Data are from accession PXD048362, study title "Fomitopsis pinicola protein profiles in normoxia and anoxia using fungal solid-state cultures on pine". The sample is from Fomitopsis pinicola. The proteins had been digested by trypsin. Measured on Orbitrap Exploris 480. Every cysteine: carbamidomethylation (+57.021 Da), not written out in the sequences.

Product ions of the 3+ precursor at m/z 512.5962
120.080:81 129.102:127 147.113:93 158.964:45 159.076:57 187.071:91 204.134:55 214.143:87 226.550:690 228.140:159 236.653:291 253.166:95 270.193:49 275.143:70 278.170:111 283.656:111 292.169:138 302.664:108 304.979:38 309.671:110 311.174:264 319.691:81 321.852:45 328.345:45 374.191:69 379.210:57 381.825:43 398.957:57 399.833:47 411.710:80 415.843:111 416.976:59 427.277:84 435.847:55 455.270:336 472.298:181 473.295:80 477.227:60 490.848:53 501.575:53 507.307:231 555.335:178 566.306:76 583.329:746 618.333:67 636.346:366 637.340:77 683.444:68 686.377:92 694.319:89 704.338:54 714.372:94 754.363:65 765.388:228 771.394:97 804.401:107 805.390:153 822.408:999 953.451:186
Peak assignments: 120.080 -> imm(F); 129.102 -> y1-H2O; 147.113 -> y1; 159.076 -> int(GE-CO); 187.071 -> int(GE); 204.134 -> y2; 228.140 -> b4^2; 253.166 -> b2-NH3; 270.193 -> b2; 283.656 -> b5-NH3^2; 292.169 -> b5^2; 309.671 -> y5-H2O^2; 374.191 -> y6-H2O^2; 411.710 -> y7^2; 427.277 -> a4; 455.270 -> b4; 477.227 -> y8^2; 507.307 -> y4; 555.335 -> a5; 566.306 -> b5-NH3; 583.329 -> b5; 618.333 -> y5-H2O; 636.346 -> y5; 686.377 -> a6; 714.372 -> b6; 754.363 -> b7-NH3; 765.388 -> y6; 771.394 -> b7; 804.401 -> y7-H2O; 805.390 -> y7-NH3; 822.408 -> y7; 953.451 -> y8
Call: LRGQQMGEEFRGK
Probability: 99%
Modifications: none | Matched intensity: 65% | Backbone bonds with an ion: 9 of 12 | Measured neutral mass: 1534.767 Da